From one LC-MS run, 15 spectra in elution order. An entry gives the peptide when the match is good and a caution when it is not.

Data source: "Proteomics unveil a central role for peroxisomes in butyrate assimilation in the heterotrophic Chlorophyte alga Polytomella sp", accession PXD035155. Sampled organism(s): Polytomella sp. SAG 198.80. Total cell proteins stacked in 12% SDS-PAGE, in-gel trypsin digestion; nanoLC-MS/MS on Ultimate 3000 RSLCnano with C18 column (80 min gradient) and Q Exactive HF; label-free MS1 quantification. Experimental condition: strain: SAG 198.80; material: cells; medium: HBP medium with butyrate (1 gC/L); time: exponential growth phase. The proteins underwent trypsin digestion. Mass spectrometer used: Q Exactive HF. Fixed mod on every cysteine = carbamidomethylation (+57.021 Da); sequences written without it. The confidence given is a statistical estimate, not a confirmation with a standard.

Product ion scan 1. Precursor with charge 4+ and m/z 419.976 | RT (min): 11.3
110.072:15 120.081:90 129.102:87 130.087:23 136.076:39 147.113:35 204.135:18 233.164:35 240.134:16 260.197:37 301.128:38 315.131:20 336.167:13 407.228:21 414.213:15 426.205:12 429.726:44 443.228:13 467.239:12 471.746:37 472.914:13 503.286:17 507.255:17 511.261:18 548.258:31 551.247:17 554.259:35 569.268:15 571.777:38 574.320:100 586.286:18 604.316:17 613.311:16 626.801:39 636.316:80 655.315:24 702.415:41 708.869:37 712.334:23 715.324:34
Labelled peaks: 120.08 is imm. F, 129.10 is y1-H2O+, 130.09 is y1-NH3+, 147.11 is y1+, 233.16 is a2+, 260.20 is y2+, 315.13 is int ANE, 407.23 is y7-H2O++, 443.23 is int EKAN, 471.75 is y8-H2O++, 472.91 is y12+++, 503.29 is y4+, 574.32 is y5+, 636.32 is b11-NH3++, 702.42 is y6+, 708.87 is y12++
Top hit: FIKQEAEEKANEIK
Probability correct: 90%
Chemical formula: C74H121N19O25; Calculated monoisotopic mass: 1675.8781 Da; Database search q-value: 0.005

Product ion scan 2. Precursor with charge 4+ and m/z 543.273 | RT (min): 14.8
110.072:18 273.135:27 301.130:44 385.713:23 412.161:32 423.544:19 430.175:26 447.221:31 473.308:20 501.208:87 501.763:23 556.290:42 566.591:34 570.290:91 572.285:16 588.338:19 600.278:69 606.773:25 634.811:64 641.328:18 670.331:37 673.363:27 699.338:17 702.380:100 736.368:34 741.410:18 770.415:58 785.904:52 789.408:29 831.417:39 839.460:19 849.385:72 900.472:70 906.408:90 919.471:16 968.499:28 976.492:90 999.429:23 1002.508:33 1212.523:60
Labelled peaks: 110.07 is imm. H, 273.14 is a2+, 301.13 is b2+, 412.16 is b3-H2O+, 423.54 is b10+++, 430.18 is b3+, 447.22 is b11+++, 473.31 is y4+, 501.21 is b4+, 501.76 is b8++, 566.59 is b15+++, 570.29 is b9++, 572.29 is a5+, 588.34 is y5+, 600.28 is b5+, 634.81 is b10++, 670.33 is b11++, 699.34 is b6+, 702.38 is y7+, 736.37 is y13++, 785.90 is y14++, 831.42 is y8+, 849.39 is b15++, 906.41 is b16++, 1002.51 is b8+
Top hit: HYEAVVFRHEAEGGDNLVK
Probability correct: 99%
Chemical formula: C96H144N28O30; Calculated monoisotopic mass: 2169.0603 Da; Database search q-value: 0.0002

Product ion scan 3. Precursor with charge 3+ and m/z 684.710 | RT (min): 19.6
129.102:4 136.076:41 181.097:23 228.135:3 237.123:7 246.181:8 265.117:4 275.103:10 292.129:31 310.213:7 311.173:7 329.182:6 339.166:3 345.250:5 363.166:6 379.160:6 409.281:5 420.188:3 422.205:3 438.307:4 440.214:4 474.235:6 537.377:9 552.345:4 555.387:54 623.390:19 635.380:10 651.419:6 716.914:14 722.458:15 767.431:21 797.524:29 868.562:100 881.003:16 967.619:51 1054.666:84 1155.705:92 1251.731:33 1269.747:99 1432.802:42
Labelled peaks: 129.10 is y1-H2O+, 136.08 is imm. Y, 228.14 is int AGV, 237.12 is int TY-CO, 246.18 is y2+, 265.12 is int TY, 275.10 is b2-NH3+, 292.13 is b2+, 310.21 is int PLV, 329.18 is int AGVT, 345.25 is y3+, 363.17 is b3+, 379.16 is int TYN, 409.28 is int PLVV, 420.19 is b4+, 438.31 is int KPLV, 555.39 is y5+, 635.38 is y12++, 716.91 is y13++, 767.43 is y14++, 797.52 is y7+, 868.56 is y8+, 881.00 is y17++, 967.62 is y9+, 1054.67 is y10+, 1155.71 is y11+, 1251.73 is y12-H2O+, 1269.75 is y12+, 1432.80 is y13+
Top hit: YQAGVTYNTSVANKPLVVK
Probability correct: 99%
Chemical formula: C93H150N24O28; Calculated monoisotopic mass: 2051.1051 Da; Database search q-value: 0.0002

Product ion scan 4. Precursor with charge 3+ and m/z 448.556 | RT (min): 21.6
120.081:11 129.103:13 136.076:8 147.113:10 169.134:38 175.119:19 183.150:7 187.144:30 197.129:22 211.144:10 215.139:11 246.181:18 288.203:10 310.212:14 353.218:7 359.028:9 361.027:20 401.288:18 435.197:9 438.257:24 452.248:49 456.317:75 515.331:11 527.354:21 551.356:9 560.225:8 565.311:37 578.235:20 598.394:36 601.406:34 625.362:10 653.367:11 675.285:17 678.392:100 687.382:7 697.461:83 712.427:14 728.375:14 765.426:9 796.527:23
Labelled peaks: 120.08 is imm. F, 175.12 is y1+, 560.23 is y4-H2O+, 578.24 is y4+, 675.29 is y5+
Top hit: GLHLFTPENCR
Probability correct: 90%
Chemical formula: C58H90N18O17S; Calculated monoisotopic mass: 1342.6452 Da; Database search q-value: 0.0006

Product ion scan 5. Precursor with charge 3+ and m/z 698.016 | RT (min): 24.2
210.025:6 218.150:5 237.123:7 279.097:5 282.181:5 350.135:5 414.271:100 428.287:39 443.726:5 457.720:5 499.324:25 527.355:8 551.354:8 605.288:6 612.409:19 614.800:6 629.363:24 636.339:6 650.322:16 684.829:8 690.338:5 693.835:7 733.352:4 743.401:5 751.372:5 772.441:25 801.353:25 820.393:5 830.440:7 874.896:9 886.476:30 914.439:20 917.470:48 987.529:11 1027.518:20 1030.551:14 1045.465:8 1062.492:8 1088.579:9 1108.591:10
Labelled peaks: 237.12 is a2+, 629.36 is y6+, 743.40 is y7+, 820.39 is b7+, 830.44 is y8+, 917.47 is y9+, 1030.55 is y10+, 1045.47 is b9-NH3+, 1062.49 is b9+
Top hit: TYVDNLNNQISSNPSLQGK
Probability correct: 90%
Chemical formula: C88H142N26O33; Calculated monoisotopic mass: 2091.0233 Da; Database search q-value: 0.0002

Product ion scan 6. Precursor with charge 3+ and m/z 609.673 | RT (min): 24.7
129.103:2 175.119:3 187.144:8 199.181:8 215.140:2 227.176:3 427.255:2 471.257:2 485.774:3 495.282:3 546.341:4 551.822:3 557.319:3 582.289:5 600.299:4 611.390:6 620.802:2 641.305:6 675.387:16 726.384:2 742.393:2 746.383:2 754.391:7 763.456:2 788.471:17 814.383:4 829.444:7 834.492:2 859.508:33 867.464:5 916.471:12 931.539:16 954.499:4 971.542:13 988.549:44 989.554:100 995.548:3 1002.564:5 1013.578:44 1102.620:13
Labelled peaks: 129.10 is y1-H2O+, 187.14 is y3++, 215.14 is b2+, 495.28 is y14+++, 995.55 is y9-H2O+, 1013.58 is y9+
Top hit: TIEAGDKVPSATFHILK
Probability correct: 60%

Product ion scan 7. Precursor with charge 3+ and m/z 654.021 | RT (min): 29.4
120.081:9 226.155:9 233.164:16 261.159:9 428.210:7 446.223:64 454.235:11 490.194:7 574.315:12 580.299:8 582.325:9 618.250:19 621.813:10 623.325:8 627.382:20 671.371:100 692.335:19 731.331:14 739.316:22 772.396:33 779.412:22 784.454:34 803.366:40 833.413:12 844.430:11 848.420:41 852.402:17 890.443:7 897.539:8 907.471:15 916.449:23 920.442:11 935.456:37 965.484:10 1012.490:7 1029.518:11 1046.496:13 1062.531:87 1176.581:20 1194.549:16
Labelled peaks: 120.08 is imm. F, 226.16 is int KP, 233.16 is a2+, 261.16 is b2+, 428.21 is y5-H2O+, 446.22 is y5+, 490.19 is int PDNY, 574.32 is y6+, 582.33 is int PKPAST, 618.25 is int PDNYQ, 671.37 is y7+, 731.33 is int PDNYQL, 772.40 is b7+, 784.45 is y8+, 897.54 is y9+, 935.46 is b8+, 1046.50 is b9-NH3+
Top hit: FLGKPDNYQLLPKPASTA
Probability correct: 90%
Chemical formula: C91H142N22O26; Calculated monoisotopic mass: 1959.0466 Da; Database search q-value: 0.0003

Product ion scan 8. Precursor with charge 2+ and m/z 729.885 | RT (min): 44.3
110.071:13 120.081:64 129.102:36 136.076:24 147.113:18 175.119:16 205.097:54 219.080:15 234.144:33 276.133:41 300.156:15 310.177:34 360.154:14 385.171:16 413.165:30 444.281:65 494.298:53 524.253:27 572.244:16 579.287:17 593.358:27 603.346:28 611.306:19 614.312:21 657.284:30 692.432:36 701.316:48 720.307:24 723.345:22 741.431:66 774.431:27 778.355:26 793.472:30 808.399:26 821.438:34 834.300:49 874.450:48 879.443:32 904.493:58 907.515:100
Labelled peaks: 120.08 is imm. F, 129.10 is y1-H2O+, 136.08 is imm. Y, 147.11 is y1+, 205.10 is b2+, 276.13 is b3+, 310.18 is y2+, 494.30 is y4+, 593.36 is y5+, 692.43 is y6+, 793.47 is y7+, 907.52 is y8+
Top hit: FGAFENTVVALYK
Probability correct: 99%
Chemical formula: C70H103N15O19; Calculated monoisotopic mass: 1457.7555 Da; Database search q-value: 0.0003

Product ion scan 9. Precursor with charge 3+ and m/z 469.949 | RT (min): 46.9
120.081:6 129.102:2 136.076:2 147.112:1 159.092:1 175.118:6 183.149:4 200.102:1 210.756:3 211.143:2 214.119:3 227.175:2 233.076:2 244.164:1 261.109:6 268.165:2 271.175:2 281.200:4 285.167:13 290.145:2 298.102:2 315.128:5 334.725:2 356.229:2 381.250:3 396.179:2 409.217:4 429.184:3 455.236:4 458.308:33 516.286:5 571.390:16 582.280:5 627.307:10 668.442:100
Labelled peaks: 129.10 is a2+, 175.12 is y1+, 183.15 is int LP-CO, 200.10 is int AQ, 211.14 is int LP, 214.12 is b3+, 227.18 is int LL, 268.17 is int PIG, 271.18 is y2-NH3+, 315.13 is int AQD, 334.73 is y6++, 381.25 is int LPIG, 458.31 is y4+, 571.39 is y5+, 627.31 is b7+, 668.44 is y6+
Top hit: VGGVAQDLPIGLLR
Probability correct: 90%
Chemical formula: C63H110N18O18; Calculated monoisotopic mass: 1406.8245 Da; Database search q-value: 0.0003

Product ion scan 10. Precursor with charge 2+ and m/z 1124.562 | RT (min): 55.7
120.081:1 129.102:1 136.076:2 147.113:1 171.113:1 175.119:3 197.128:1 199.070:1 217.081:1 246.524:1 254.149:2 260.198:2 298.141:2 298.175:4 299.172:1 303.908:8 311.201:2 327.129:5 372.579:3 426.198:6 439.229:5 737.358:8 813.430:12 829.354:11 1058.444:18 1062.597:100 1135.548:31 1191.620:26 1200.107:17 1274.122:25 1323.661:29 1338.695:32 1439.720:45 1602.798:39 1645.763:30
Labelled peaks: 120.08 is imm. F, 136.08 is imm. Y, 171.11 is int GL, 175.12 is y1+, 199.07 is b2-H2O+, 217.08 is b2+, 298.18 is int PLS, 439.23 is y3+, 1062.60 is y9+, 1191.62 is y10+, 1338.70 is y11+, 1439.72 is y12+, 1602.80 is y13+
Top hit: DTGLTASYTFEPLSNLVYTR
Probability correct: 90%
Chemical formula: C101H154N24O34; Calculated monoisotopic mass: 2247.1059 Da; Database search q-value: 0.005

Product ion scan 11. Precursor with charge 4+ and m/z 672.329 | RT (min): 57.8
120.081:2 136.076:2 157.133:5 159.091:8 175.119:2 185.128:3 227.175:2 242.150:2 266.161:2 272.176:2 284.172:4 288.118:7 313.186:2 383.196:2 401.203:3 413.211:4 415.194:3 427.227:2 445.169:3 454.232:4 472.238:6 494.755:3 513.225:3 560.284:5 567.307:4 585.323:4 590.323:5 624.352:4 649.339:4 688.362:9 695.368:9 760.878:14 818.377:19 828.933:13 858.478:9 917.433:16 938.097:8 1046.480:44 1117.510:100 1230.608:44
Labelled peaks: 120.08 is imm. F, 157.13 is a2+, 159.09 is imm. W, 185.13 is b2+, 242.15 is int IQ, 266.16 is y2-H2O+, 284.17 is y2+, 288.12 is int TDA, 313.19 is int AIQ, 383.20 is b4-H2O+, 401.20 is b4+, 413.21 is y3+, 427.23 is int NQLA, 445.17 is int DSNQ, 454.23 is b5-H2O+, 472.24 is b5+, 560.28 is y4+, 567.31 is b6-H2O+, 585.32 is b6+, 695.37 is b7-H2O+, 818.38 is y6+, 917.43 is y7+, 1046.48 is y8+, 1117.51 is y9+, 1230.61 is y10+
Top hit: ALTDAIQWLDSNQLAEVEEFEHK
Probability correct: 99%
Chemical formula: C119H180N30O41; Calculated monoisotopic mass: 2685.2922 Da; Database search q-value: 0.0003

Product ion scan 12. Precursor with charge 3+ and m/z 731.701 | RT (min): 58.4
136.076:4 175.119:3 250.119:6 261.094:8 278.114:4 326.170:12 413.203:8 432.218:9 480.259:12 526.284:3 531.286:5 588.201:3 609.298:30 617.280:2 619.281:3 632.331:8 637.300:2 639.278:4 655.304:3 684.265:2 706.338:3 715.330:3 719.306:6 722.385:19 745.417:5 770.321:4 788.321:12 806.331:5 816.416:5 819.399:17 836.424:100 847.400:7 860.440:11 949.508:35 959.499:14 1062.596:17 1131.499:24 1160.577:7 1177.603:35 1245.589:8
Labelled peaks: 175.12 is y1+, 278.11 is a3+, 326.17 is int PID, 413.20 is int DISP, 480.26 is y4+, 588.20 is b6-H2O+, 609.30 is y5+, 655.30 is b7-CH4SO+, 719.31 is b7+, 722.39 is y6+, 788.32 is b8-H2O+, 806.33 is b8+, 819.40 is y7-NH3+, 836.42 is y7+, 949.51 is y8+, 1062.60 is y9+, 1131.50 is b11+
Top hit: ASM(+15.99)GQDISPIDLINIESFAR
Probability correct: 99%
Chemical formula: C94H153N25O33S; Calculated monoisotopic mass: 2192.0783 Da; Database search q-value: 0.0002

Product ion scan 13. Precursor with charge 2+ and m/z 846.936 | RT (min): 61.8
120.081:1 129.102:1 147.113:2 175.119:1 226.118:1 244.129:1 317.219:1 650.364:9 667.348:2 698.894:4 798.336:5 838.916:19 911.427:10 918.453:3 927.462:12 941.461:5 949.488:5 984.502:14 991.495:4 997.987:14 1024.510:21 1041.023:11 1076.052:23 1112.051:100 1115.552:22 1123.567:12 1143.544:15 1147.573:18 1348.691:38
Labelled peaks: 120.08 is imm. F, 175.12 is y1+, 226.12 is b3-H2O+, 244.13 is b3+, 798.34 is y6+, 911.43 is y7+, 1024.51 is y8+, 1348.69 is y11+
Top hit: SGVTPQVLIESMFER
Probability correct: 99%
Chemical formula: C74H121N19O24S; Calculated monoisotopic mass: 1691.8553 Da; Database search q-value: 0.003

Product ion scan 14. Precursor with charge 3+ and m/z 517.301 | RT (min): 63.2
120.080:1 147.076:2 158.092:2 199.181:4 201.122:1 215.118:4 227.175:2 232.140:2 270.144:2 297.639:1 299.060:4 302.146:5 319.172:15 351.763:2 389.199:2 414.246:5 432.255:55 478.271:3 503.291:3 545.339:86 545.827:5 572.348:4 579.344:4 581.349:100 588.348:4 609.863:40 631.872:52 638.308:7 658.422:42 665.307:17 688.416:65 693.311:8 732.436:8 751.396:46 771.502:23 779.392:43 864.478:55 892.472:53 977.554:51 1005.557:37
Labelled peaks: 432.26 is y4+, 503.29 is b8++, 545.34 is y5+, 658.42 is y6+, 892.47 is b7+, 1005.56 is b8+
Top hit: SRHLRNQILDLGK
Probability correct: 50%

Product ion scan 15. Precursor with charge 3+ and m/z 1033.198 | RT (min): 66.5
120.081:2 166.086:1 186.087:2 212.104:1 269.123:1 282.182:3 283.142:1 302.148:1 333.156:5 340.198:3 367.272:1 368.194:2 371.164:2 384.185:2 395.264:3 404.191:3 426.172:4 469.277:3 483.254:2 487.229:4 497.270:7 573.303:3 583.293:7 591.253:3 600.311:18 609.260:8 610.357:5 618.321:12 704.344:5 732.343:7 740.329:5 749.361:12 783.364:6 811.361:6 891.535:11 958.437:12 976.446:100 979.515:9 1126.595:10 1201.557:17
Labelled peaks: 120.08 is imm. F, 166.09 is y1+, 186.09 is b2+, 212.10 is int GPG, 269.12 is int PGGG, 282.18 is int PLA, 333.16 is b3+, 368.19 is int PGGGV, 384.19 is int PATN, 395.26 is int PLAL, 404.19 is b4+, 487.23 is b5-H2O+, 497.27 is int PATNI, 591.25 is y8-H2O+, 600.31 is b6-H2O+, 609.26 is y8+, 610.36 is int PATNIL, 618.32 is b6+, 732.34 is b7-NH3+, 749.36 is b7+, 958.44 is y13-H2O+, 976.45 is y13+, 1126.60 is b11-NH3+, 1201.56 is y16+
Top hit: NAFATLMPLALPATNILSGPGAPGGGVGGGSGGAF
Probability correct: 90%
Chemical formula: C138H217N37O42S; Calculated monoisotopic mass: 3096.5703 Da; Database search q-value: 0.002